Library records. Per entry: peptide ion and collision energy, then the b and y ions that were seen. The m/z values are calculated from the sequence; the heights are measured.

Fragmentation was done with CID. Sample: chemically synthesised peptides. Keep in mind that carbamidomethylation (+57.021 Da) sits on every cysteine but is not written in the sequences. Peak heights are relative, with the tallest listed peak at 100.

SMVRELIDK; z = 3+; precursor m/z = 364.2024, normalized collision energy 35
    (147.113 1) (y1)
    (188.116 1) (y3++)
    (219.080 8) (b2)
    (237.628 1) (b4++)
    (244.658 1) (y4++)
    (262.140 1) (y2)
    (302.150 1) (b5++)
    (309.179 1) (y5++)
    (318.148 1) (b3)
    (358.692 1) (b6++)
    (375.224 3) (y3)
    (387.229 5) (y6++)
    (415.234 1) (b7++)
    (436.764 100) (y7++)
    (472.747 1) (b8++)
    (474.249 1) (b4)
    (488.308 1) (y4)
    (502.284 6) (y8++)
    (603.292 1) (b5)
    (617.350 1) (y5)
    (716.376 1) (b6)
    (829.460 1) (b7)

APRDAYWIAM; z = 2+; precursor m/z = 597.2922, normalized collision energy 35
    (169.097 1) (b2)
    (221.095 15) (y2)
    (256.135 1) (b5++)
    (325.198 1) (b3)
    (334.180 5) (y3)
    (430.706 7) (b7++)
    (440.225 1) (b4)
    (487.248 55) (b8++)
    (511.262 2) (b5)
    (513.247 1) (y8++)
    (520.259 5) (y4)
    (522.767 100) (b9++)
    (674.326 7) (b6)
    (683.322 1) (y5)
    (754.359 1) (y6)
    (860.405 20) (b7)
    (869.386 1) (y7)
    (973.489 45) (b8)
    (1025.487 1) (y8)
    (1044.526 7) (b9)
    (1122.540 1) (y9)

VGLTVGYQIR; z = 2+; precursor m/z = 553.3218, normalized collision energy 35
    (157.097 1) (b2)
    (175.119 2) (y1)
    (270.181 5) (b3)
    (288.203 5) (y2)
    (368.211 1) (y6++)
    (371.229 13) (b4)
    (418.735 2) (y7++)
    (470.297 21) (b5)
    (475.277 13) (y8++)
    (503.788 1) (y9++)
    (527.319 4) (b6)
    (579.325 22) (y4)
    (636.346 100) (y5)
    (690.382 2) (b7)
    (735.415 41) (y6)
    (818.441 3) (b8)
    (836.462 33) (y7)
    (931.525 4) (b9)
    (949.547 2) (y8)
    (1006.568 4) (y9)

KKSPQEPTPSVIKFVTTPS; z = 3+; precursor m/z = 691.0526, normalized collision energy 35
    (203.103 5) (y2)
    (221.145 1) (b4++)
    (257.197 1) (b2)
    (285.174 1) (b5++)
    (304.150 1) (y3)
    (344.229 1) (b3)
    (349.695 1) (b6++)
    (390.219 1) (y7++)
    (398.222 1) (b7++)
    (405.198 1) (y4)
    (446.761 1) (y8++)
    (448.745 3) (b8++)
    (496.295 1) (y9++)
    (497.272 1) (b9++)
    (504.266 1) (y5)
    (540.788 1) (b10++)
    (569.341 1) (b5)
    (588.337 6) (y11++)
    (590.322 6) (b11++)
    (646.864 4) (b12++)
    (651.335 2) (y6)
    (698.383 2) (b6)
    (710.912 2) (b13++)
    (779.430 2) (y7)
    (784.446 1) (b14++)
    (795.436 1) (b7)
    (833.980 11) (b15++)
    (864.464 2) (y16++)
    (884.504 6) (b16++)
    (892.514 4) (y8)
    (896.484 7) (b8)
    (907.980 1) (y17++)
    (935.028 100) (b17++)
    (972.028 4) (y18++)
    (983.554 1) (b18++)
    (991.582 1) (y9)
    (993.536 1) (b9)
    (1078.614 1) (y10)
    (1080.568 1) (b10)
    (1175.667 2) (y11)
    (1179.637 1) (b11)
    (1276.715 1) (y12)
    (1292.721 1) (b12)
    (1373.767 1) (y13)
    (1420.816 1) (b13)
    (1567.884 1) (b14)

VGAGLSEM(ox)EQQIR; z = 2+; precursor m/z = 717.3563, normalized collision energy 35
    (228.134 1) (b3)
    (285.156 1) (b4)
    (288.203 10) (y2)
    (398.240 12) (b5)
    (410.703 3) (y6++)
    (416.262 17) (y3)
    (475.224 2) (y7++)
    (485.272 3) (b6)
    (518.740 8) (y8++)
    (544.320 25) (y4)
    (575.282 3) (y9++)
    (603.793 15) (y10++)
    (614.314 8) (b7)
    (639.311 27) (y11++)
    (667.822 12) (y12++)
    (673.363 25) (y5)
    (761.350 2) (b8)
    (820.398 19) (y6)
    (890.392 12) (b9)
    (949.441 29) (y7)
    (1018.451 13) (b10)
    (1036.473 100) (y8)
    (1146.510 10) (b11)
    (1149.557 5) (y9)
    (1206.578 6) (y10)
    (1259.594 31) (b12)
    (1277.615 1) (y11)